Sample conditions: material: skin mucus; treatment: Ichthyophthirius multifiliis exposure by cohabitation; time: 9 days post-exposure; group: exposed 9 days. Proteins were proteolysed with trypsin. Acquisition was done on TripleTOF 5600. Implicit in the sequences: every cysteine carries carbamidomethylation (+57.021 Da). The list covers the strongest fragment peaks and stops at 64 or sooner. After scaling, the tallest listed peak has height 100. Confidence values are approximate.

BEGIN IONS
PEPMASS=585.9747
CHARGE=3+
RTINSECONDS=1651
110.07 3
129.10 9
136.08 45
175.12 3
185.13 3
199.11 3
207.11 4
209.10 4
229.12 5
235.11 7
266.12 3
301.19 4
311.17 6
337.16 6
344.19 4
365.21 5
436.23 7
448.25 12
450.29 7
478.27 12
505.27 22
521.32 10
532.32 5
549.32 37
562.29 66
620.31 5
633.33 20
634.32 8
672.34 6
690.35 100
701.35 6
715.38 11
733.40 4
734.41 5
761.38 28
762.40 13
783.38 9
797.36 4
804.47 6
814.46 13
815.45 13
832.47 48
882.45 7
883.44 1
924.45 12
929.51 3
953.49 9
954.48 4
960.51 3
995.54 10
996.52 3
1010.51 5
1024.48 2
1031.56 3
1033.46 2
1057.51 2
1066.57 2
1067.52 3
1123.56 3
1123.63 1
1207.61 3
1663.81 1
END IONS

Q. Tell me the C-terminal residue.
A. Arginine, R.

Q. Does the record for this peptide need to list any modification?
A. Negative.

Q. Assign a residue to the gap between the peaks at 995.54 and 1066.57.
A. The distance between the peaks is 71.03, which fits the residue mass of alanine (A), 71.04.

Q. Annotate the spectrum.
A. y1 +R 175.12; y4 +SSV 448.25; y5 +G 505.27; y6 +G 562.29; y7 +A 633.33; y8 +G 690.35; y9 +A 761.38; y10 +Y 924.45; y13 +PSV 1207.61; b2 +IA 185.13; b5 +VGH 478.27; b6 +A 549.32; b8 +PS 733.40; b9 +V 832.47; b10 +Y 995.54; b11 +A 1066.57; y3-NH3 344.19; y8-H2O 672.34; b8-H2O 715.38; b9-H2O 814.46; a6 521.32; a9 804.47; int YA-CO 207.11; int YA 235.11; Imm-H 110.07; Imm-Y 136.08

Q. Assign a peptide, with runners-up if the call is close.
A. IAVGHAPSVYAGAGGSSVR - 0.99

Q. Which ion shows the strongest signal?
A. Assignment for m/z 690.35: y8, i.e. the last 8 residues (GAGGSSVR), charge 1+.

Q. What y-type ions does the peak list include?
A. y1, y4, y5, y6, y7, y8, y9, y10 and y13.

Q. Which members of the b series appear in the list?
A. b2, b5, b6, b8, b9, b10 and b11.